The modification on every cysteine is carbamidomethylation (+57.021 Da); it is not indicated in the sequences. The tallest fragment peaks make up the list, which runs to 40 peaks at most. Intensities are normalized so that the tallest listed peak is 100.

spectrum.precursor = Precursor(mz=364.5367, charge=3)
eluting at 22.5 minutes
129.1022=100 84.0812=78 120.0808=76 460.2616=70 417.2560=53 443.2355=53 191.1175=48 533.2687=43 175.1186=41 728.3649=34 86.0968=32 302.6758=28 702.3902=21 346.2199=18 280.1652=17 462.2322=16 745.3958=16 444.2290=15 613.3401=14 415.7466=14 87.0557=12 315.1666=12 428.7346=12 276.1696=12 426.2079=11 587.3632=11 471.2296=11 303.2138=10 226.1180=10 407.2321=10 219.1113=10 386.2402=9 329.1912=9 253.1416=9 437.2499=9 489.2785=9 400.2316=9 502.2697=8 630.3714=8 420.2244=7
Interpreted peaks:
175.1186  y1+ +R
346.2199  y2+ +K[+43.0058]
460.2616  y3+ +N
280.1652  y4++ +V
630.3714  y5+ +A
745.3958  y6+ +D
437.2499  y7++ +K
219.1113  b2+ +AF
462.2322  b4+ +KD
533.2687  b5+ +A
443.2355  y3-NH3+
613.3401  y5-NH3+
428.7346  y7-NH3++
502.2697  y8-NH3++
329.1912  b3-H2O+
444.2290  b4-H2O+
728.3649  b7-H2O+
191.1175  a2+
276.1696  internal FK
315.1666  internal KDA
84.0812  immonium K-NH3
87.0557  immonium N
120.0808  immonium F
Best hit: AFKDAVNK[+43.0058]R
Certainty: probable, 90%
Close rivals: none
Modifications: carbamylation on K8 | Molecular formula: C47H78N16O14 | Precursor mass error: -0.1 ppm | Intensity explained: 64% | Measured neutral mass: 1090.588 Da

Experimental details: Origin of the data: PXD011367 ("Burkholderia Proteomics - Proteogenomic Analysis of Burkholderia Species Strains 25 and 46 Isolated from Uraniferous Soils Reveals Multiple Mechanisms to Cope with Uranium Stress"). The biological source of the sample is Burkholderia sp. H5.7(2011). Sample conditions: strain: SRS-46; genome: SAMN08567954; material: cells; treatment: uranyl nitrate; dose: 1000 µM uranium; time: 1 day; medium: 4 M medium with 0.04% yeast extract. Digestion of the proteins employed trypsin. Spectra from Q Exactive.